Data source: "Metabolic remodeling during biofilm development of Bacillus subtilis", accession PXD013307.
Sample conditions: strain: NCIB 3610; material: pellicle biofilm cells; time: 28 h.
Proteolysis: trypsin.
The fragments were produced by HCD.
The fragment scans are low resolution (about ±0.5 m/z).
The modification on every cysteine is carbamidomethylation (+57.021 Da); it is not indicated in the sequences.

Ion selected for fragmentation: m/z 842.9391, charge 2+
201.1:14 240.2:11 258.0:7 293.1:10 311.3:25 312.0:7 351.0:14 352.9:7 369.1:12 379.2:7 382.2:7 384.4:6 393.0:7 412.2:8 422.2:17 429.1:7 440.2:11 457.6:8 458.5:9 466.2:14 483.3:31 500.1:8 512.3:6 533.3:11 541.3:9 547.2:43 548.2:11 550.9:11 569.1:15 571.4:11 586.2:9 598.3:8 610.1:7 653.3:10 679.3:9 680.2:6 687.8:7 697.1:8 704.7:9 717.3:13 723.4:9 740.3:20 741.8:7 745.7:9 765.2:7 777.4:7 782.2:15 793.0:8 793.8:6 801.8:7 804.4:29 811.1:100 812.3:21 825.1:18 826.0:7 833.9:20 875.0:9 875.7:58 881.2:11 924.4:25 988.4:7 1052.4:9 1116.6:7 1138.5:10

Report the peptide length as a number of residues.
The peptide has 15 residues.

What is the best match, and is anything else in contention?
[Gln->pyro-Glu]-QKAEEQIASGIPM[Oxidation]KR (confident, 99%)

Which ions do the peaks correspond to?
240.2 = b2, 293.1 = b3-H2O, 311.3 = b3, 412.2 = a4, 422.2 = b4-H2O, 440.2 = b4, 541.3 = a5, 547.2 = y4, 548.2 = y4 isotope, 569.1 = b5, 679.3 = b6-H2O, 687.8 = y12++, 697.1 = b6, 717.3 = y6, 723.4 = y13++, 804.4 = y7, 833.9 = precursor-H2O++, 875.7 = y8, 988.4 = y9, 1116.6 = y10, 1138.5 = b11

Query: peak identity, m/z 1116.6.
The signal at m/z 1116.6 is annotated y10: the last 10 residues (QIASGIPMKR), charge 1+.

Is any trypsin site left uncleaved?
Yes; the enzyme missed 2, after K2 and K14.

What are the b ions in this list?
b2, b3, b4, b5, b6 and b11.

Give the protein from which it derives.
NADPH-dependent reductase BacG (bacG, P39644), residues 208 to 222.